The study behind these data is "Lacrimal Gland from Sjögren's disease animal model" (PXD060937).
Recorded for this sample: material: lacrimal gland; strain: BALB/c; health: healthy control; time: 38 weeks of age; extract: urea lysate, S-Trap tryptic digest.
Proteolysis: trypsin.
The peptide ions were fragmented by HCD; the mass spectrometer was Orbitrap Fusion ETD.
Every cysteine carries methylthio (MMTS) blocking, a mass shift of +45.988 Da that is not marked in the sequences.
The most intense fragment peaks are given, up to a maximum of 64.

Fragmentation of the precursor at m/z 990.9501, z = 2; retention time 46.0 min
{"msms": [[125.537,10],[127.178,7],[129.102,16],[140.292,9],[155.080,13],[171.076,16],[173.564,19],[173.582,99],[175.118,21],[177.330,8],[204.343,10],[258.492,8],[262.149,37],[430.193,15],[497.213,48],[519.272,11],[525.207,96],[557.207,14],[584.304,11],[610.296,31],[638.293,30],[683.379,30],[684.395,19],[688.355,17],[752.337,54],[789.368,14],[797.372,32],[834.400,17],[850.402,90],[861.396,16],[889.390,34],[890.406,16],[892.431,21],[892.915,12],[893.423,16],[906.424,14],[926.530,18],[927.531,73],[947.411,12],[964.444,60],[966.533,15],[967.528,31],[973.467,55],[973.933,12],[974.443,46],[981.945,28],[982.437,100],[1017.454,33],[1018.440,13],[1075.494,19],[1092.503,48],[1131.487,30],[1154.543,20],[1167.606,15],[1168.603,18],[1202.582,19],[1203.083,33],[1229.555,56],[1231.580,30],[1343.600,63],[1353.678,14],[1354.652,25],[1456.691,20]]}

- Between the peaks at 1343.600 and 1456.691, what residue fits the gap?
  The residue mass of leucine or isoleucine (L/I) is 113.084, which matches the gap of 113.091.

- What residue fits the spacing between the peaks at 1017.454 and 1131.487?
  The separation is 114.033, consistent with asparagine (N) at residue mass 114.043.

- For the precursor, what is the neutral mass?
  From (m/z − 1.00728) × 2 we get 1979.886 Da.

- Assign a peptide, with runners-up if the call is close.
  [Gln->pyro-Glu]-QFEHLNHQNPNTFESR
Est. probability: 99%
Competing matches: none in contention

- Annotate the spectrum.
  175.118 y_1+, 262.149 y_2+, 850.402 y_7+, 964.444 y_8+, 1092.503 y_9+, 1229.555 y_10+, 1343.600 y_11+, 1456.691 y_12+, 797.372 y_13++, 525.207 b_4+, 638.293 b_5+, 752.337 b_6+, 889.390 b_7+, 1017.454 b_8+, 1131.487 b_9+, 947.411 y_8-NH3+, 1075.494 y_9-NH3+, 497.213 a_4+, 610.296 a_5+, 861.396 a_7+, 981.945 precursor-H2O++, 982.437 precursor-NH3++

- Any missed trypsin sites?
  None present.

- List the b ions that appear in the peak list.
  b4, b5, b6, b7, b8 and b9.

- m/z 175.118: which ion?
  It is y_1+ at m/z 175.118: the last residue (R), charge 1+.